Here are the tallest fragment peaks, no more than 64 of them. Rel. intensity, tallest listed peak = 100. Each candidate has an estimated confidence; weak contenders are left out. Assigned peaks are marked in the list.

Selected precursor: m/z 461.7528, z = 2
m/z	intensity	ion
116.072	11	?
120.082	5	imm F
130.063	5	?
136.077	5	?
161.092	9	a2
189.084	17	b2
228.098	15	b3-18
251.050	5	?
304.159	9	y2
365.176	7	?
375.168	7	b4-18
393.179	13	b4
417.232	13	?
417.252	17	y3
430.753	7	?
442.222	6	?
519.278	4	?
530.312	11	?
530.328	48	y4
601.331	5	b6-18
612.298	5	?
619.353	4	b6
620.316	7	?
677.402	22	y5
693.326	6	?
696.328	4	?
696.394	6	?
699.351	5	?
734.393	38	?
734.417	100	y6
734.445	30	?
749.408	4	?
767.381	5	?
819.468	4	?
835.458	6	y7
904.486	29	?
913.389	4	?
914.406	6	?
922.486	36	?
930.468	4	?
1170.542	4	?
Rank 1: STGFLIER
Match confidence: confident, 99%
Modified residues: none
Formula: C41H67N11O13
Calculated monoisotopic mass: 921.4920 Da
Error: -1.0 ppm
Bonds covered: 6 of 7
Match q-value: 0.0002
Protein match: Cadherin EGF LAG seven-pass G-type receptor 3 (D915_007394, A0A4E0RLX6)
Protein's organism: Fasciola hepatica
Observed mass: 921.491 Da
Residues whose order the peaks leave open: E7-R8

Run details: This one is from Fasciola hepatica. Sample conditions: material: extracellular vesicles from excretory-secretory products; time: adult stage, 5 h culture; extract: gravity flow dialysis isolation. The sample was digested using trypsin.